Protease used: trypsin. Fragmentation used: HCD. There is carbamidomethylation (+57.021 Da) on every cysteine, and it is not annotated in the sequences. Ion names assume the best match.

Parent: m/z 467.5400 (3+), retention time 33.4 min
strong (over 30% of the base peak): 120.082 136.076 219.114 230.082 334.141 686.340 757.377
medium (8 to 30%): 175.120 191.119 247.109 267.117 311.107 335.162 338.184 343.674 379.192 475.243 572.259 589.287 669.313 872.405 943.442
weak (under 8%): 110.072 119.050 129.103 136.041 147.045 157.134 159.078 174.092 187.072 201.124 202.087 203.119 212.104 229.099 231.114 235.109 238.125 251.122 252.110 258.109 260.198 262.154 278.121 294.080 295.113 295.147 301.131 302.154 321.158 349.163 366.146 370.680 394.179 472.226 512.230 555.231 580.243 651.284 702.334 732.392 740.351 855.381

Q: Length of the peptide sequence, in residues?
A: Residues: 11.

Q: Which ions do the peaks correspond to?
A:
175.120 y1+
338.184 y2+
475.243 y3+
238.125 y3++
589.287 y4+
295.147 y4++
686.340 y5+
343.674 y5++
757.377 y6+
379.192 y6++
872.405 y7+
943.442 y8+
472.226 y8++
311.107 b2+
321.158 y2-NH3+
572.259 y4-NH3+
669.313 y5-NH3+
335.162 y5-NH3++
740.351 y6-NH3+
370.680 y6-NH3++
855.381 y7-NH3+
247.109 b2-CH4SO+
394.179 b3-CH4SO+
580.243 b5-CH4SO+
651.284 b6-CH4SO+
159.078 internal-AD-CO
187.072 internal-AD
191.119 internal-FA-CO
212.104 internal-PN
219.114 internal-FA
252.110 internal-NH
258.109 internal-ADA
267.117 internal-M[Oxidation]F-CO
295.113 internal-M[Oxidation]F
301.131 internal-HY
334.141 internal-FAD
349.163 internal-PNH
512.230 internal-PNHY
110.072 imm H
120.082 imm F
136.076 imm Y

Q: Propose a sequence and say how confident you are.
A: YM[Oxidation]FADAPNHYR (high, 99%)

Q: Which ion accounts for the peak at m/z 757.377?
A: m/z 757.377 is assigned as y6+, that is, the last 6 residues (APNHYR), charge 1+.

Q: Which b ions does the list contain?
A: b2.

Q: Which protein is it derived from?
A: TBC1 domain family member 22B (TBC1D22B, Q9NU19), residues 494 to 504.

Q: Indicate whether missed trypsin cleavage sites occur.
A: There are none.